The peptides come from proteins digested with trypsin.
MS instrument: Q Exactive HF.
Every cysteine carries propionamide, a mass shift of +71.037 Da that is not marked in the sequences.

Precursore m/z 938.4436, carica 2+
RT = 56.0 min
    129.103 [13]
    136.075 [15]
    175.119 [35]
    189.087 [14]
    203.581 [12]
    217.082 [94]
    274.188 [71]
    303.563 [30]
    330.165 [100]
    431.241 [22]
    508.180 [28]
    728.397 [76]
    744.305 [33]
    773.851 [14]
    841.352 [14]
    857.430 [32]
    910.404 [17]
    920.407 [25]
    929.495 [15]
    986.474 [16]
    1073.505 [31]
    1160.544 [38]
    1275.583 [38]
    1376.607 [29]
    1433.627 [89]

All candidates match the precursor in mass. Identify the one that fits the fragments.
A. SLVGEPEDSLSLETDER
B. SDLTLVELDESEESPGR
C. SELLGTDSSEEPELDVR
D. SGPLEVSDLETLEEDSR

C; SELLGTDSSEEPELDVR. b and y ions matched: 1 for A, 1 for B, 13 for C and 1 for D.

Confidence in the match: secure, 99%
Ions assigned:
175.119 y_1
274.188 y_2
728.397 y_6
857.430 y_7
986.474 y_8
1073.505 y_9
1160.544 y_10
1275.583 y_11
1376.607 y_12
1433.627 y_13
773.851 y_14++
217.082 b_2
330.165 b_3
189.087 a_2